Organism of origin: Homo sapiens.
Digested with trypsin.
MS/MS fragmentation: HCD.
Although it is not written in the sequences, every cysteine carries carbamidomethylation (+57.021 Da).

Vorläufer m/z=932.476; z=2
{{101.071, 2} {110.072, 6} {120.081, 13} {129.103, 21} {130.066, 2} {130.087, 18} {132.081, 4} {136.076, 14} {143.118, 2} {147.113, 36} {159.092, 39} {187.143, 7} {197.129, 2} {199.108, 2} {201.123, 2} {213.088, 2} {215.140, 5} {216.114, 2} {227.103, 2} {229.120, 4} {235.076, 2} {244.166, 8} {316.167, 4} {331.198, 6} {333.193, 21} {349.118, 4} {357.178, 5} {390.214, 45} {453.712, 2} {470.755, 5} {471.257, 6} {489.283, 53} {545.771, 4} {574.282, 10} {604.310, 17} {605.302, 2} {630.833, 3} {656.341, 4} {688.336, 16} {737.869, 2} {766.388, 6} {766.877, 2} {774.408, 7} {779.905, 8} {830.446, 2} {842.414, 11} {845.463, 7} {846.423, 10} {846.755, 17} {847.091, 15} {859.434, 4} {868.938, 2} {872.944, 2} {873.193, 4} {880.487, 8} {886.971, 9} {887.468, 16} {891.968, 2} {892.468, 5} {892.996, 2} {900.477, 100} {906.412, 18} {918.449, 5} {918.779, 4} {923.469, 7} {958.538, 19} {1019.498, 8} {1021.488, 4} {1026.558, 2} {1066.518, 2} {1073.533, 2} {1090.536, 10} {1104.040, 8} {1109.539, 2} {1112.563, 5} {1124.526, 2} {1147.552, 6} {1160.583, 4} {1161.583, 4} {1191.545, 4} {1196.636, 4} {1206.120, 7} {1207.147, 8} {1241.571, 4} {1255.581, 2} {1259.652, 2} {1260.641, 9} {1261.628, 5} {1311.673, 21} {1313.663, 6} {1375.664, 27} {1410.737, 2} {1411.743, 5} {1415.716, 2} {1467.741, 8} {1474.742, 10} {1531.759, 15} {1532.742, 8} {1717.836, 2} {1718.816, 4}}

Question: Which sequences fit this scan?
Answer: M(ox)GPFRVSDLAGLDVGWK
Assignment confidence: 0.99

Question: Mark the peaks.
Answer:
- 120.081: imm. F
- 129.103: y1-H2O
- 130.087: y1-NH3
- 147.113: y1
- 159.092: imm. W
- 201.123: int(DL-CO)
- 229.120: int(DL)
- 316.167: y2-NH3
- 333.193: y2
- 357.178: int(DLAG)
- 390.214: y3
- 453.712: b8(2+)
- 471.257: y9-NH3(2+)
- 489.283: y4
- 545.771: b10(2+)
- 574.282: b11(2+)
- 604.310: y5
- 630.833: b12(2+)
- 688.336: b13(2+)
- 737.869: b14(2+)
- 766.388: b15(2+)
- 774.408: y7
- 830.446: y15(2+)
- 842.414: b8-CH4SO
- 845.463: y8
- 859.434: b16(2+)
- 900.477: precursor-CH4SO(2+)
- 906.412: b8
- 923.469: precursor-H2O(2+)
- 958.538: y9
- 1019.498: b9
- 1090.536: b10
- 1147.552: b11
- 1160.583: y11
- 1161.583: y11 iso1
- 1196.636: b12-CH4SO
- 1259.652: y12
- 1260.641: b12
- 1311.673: b13-CH4SO
- 1375.664: b13
- 1410.737: b14-CH4SO
- 1474.742: b14
- 1531.759: b15
- 1717.836: b16

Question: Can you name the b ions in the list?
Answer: b8, b9, b10, b11, b12, b13, b14, b15 and b16.

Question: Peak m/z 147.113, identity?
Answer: m/z 147.113 corresponds to y1, i.e. the last residue (K), charge 1+.

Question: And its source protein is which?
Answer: Peroxisomal bifunctional enzyme (EHHADH, Q08426), residues 516 to 532.